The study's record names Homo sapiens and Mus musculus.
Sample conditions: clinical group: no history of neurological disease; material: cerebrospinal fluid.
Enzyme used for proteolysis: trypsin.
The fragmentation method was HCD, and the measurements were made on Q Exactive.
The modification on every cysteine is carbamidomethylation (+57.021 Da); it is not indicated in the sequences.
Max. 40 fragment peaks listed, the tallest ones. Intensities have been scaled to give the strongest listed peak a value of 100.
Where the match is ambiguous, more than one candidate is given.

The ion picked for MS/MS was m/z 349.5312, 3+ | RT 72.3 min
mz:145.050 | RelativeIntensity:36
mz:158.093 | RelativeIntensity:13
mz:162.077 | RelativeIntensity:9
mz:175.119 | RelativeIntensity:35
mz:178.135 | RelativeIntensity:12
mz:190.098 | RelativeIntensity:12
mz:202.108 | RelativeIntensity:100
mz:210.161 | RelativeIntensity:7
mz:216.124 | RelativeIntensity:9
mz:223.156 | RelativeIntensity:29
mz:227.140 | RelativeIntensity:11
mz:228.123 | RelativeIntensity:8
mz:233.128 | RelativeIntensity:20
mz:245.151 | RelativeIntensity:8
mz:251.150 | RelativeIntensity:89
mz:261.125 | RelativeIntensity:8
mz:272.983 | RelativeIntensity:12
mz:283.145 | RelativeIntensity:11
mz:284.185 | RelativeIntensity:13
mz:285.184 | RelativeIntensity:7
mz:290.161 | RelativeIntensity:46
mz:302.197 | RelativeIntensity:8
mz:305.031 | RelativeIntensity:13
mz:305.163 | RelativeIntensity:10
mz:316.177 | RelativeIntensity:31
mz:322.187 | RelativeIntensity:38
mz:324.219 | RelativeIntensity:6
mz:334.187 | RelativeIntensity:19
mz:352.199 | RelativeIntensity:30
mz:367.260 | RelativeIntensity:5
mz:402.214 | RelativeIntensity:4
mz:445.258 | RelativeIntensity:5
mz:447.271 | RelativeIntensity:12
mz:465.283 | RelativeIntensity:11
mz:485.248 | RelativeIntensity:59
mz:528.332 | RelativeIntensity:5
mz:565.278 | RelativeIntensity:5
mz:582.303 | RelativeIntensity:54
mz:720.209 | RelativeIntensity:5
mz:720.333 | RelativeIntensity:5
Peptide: HLTIPYFR 99%
Calculated monoisotopic mass: 1045.5709 Da; Matched intensity: 54%; Cleavages seen: 6 of 7; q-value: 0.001; Cleavage: one end was not made by the enzyme; Order not shown by the fragments: H1-L2
Fragment annotation: 158.093 is y1-NH3, 175.119 is y1, 223.156 is a2, 233.128 is int. PY-CO, 251.150 is b2, 261.125 is int. PY, 283.145 is y4-NH3^2, 305.163 is y2-NH3, 322.187 is y2, 334.187 is b3-H2O, 352.199 is b3, 447.271 is b4-H2O, 465.283 is b4, 485.248 is y3, 565.278 is y4-NH3, 582.303 is y4